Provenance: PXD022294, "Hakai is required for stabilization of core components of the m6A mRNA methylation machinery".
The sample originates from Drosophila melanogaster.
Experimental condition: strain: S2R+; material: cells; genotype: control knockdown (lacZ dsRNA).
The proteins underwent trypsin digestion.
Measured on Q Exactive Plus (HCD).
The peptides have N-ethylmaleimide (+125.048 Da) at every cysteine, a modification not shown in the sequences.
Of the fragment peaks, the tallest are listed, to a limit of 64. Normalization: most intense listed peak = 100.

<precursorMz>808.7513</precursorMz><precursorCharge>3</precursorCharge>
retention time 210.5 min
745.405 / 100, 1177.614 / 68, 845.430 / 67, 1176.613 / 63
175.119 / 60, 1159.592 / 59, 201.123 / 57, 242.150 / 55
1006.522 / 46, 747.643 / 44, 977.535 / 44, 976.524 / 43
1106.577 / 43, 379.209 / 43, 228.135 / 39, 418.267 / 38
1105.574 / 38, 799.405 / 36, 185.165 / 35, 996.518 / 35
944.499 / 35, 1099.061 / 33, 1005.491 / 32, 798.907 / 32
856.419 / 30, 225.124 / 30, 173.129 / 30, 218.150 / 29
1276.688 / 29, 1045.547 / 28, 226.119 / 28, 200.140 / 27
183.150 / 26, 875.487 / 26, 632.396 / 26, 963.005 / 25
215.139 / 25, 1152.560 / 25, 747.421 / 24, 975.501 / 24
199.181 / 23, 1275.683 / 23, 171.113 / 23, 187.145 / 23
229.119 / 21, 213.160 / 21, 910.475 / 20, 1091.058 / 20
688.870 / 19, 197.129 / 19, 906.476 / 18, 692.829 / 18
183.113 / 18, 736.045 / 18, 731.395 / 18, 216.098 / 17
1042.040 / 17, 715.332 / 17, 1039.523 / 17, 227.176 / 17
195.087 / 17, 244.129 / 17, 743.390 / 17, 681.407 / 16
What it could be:
1. FAKEEIASEFLNTVNSCIKR [0.90]
Error: +6.8 ppm
Explained intensity: 20%
Protein: E3 SUMO-protein ligase RanBP2 (Nup358, A0A0B4K7J2)
Location: 2677-2696
Precursor neutral mass: 2423.232 Da
Explained peaks: 845.430 = y6; 175.119 = y1; 1159.592 = y9; 944.499 = y7; 1005.491 = b9; 1045.547 = y8; 200.140 = y3-NH3^2; 1152.560 = b10; 910.475 = y15^2; 736.045 = y18^3; 731.395 = y5; 1039.523 = y17^2